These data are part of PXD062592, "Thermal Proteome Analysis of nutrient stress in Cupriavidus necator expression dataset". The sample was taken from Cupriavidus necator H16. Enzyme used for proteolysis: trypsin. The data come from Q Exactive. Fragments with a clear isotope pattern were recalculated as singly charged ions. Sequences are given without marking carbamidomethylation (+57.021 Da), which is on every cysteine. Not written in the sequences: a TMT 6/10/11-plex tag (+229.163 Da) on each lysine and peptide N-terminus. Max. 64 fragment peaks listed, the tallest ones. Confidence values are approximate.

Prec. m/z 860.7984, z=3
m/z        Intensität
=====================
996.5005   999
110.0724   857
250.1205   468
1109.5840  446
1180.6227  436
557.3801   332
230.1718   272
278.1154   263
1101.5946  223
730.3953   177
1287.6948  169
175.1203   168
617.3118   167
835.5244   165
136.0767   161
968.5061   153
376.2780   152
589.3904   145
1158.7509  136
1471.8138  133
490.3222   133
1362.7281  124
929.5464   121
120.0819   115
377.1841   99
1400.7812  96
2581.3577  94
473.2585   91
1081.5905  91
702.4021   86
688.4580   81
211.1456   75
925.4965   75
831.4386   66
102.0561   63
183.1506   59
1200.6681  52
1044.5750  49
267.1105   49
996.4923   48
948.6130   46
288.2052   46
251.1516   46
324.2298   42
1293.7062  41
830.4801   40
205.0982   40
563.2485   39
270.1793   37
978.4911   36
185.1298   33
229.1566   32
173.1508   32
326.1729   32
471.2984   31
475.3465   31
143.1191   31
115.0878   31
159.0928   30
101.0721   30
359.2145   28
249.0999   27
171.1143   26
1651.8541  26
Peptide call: GADSGIEHLALSVGDVTGDGVLIR
Conf.: high
Not ruled out: -
PTMs: only the fixed ones
Molecular formula: C108[13C]4H187N30[15N]O38
Calculated mass: 2579.3758 Da
Mass error: -0.9 ppm
Share of listed intensity explained: 56%
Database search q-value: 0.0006
Observed mass: 2579.373 Da
Fragment matches: 102.06 -> imm E, 110.07 -> imm H, 143.12 -> internal-GI-CO, 171.11 -> internal-GI, 175.12 -> y1, 185.13 -> internal-LA, 230.17 -> cleaved tag, 249.10 -> internal-EH-H2O, 251.15 -> internal-HL, 267.11 -> internal-EH, 288.21 -> y2, 473.26 -> b3, 557.38 -> y5, 617.31 -> b5, 702.40 -> a6, 730.40 -> b6, 830.48 -> y8, 929.55 -> y9, 968.51 -> a8, 978.49 -> b8-H2O, 996.49 -> b8, 1044.58 -> y10, 1081.59 -> a9, 1101.59 -> y11, 1109.58 -> b9, 1180.62 -> b10, 1200.67 -> y12, 1287.69 -> y13, 1293.71 -> b11, 1362.73 -> b12-H2O, 1400.78 -> y14, 1471.81 -> y15, 1651.85 -> b15